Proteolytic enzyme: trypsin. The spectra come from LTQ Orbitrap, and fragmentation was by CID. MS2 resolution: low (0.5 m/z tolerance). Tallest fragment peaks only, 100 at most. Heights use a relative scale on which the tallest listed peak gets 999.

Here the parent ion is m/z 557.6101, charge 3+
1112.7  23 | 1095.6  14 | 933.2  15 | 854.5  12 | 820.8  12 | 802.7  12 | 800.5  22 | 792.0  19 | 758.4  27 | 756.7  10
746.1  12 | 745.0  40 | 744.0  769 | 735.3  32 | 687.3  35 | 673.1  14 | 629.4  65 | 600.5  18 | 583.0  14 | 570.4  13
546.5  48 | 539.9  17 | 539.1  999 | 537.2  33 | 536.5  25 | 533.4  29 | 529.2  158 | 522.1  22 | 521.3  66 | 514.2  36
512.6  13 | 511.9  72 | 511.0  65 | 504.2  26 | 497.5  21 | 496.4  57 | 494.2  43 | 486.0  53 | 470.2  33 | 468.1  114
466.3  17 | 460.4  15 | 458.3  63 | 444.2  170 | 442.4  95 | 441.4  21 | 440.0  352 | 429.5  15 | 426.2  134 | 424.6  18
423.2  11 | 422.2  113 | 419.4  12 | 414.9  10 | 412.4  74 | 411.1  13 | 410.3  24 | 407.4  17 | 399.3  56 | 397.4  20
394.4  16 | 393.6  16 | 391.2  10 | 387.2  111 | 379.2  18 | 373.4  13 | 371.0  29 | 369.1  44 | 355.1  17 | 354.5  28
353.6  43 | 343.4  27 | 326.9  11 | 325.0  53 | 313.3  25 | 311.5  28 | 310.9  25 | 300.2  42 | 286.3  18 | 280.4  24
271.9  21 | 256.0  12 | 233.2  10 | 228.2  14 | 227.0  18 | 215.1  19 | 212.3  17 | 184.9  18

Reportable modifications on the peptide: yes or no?
The answer is no.

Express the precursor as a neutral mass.
The value is 1669.808 Da, the product of (m/z − 1.00728) and 3.

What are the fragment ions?
412.4: y3, 521.3: b10++, 536.5: y9++, 629.4: y11++, 744.0: y13++, 800.5: y14++, 1112.7: b11

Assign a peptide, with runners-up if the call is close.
{"ALNDGEVDLNAFQHK": "confident"}

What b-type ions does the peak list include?
b10 and b11.

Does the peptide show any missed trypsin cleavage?
Count: 0.

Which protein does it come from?
D-methionine-binding lipoprotein MetQ (metQ, A0A136WEB0, Anaerotignum neopropionicum), residues 87 to 101.

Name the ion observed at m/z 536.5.
Peak at m/z 536.5, assigned y9++: the last 9 residues (VDLNAFQHK), charge 2+.